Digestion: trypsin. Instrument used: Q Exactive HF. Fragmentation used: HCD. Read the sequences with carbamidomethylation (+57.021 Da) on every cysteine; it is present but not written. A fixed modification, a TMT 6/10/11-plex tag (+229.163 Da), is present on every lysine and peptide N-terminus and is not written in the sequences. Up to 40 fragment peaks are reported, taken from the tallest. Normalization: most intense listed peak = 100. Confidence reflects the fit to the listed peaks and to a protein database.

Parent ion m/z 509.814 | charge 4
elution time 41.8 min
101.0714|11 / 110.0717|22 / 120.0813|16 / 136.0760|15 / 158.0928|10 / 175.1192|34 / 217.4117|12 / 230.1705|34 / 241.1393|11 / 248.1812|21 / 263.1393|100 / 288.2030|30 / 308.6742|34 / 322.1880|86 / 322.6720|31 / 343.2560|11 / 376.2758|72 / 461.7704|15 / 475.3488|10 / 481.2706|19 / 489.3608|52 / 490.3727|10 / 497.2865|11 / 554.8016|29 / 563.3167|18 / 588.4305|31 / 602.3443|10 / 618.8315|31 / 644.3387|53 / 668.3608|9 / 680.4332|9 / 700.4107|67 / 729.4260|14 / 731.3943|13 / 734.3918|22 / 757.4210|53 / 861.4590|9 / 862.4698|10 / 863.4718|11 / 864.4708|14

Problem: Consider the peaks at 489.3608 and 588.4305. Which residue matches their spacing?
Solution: The gap comes to 99.0697. The residue that fits is valine (V), residue mass 99.0684.

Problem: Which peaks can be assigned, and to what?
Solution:
376.2758 y1 +K
489.3608 y2 +L
588.4305 y3 +V
343.2560 b1 +L
680.4332 b4 +HTV
461.7704 b6²⁺ +QN
497.2865 b7²⁺ +A
554.8016 b8²⁺ +D
618.8315 b9²⁺ +Q
668.3608 b10²⁺ +V
101.0714 Imm-Q
110.0717 Imm-H
230.1705 whole tag

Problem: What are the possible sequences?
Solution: {"LHTVQNADQVLVLK": "99%"}

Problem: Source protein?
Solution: Antigen peptide transporter 2 (Tap2, P36372), residues 663 to 676 (shared; other genes: 1).

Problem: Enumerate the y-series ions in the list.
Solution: y1, y2 and y3.

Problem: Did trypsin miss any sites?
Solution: Zero.

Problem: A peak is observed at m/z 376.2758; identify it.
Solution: That's y1 at m/z 376.2758, in other words the last residue (K), charge 1+.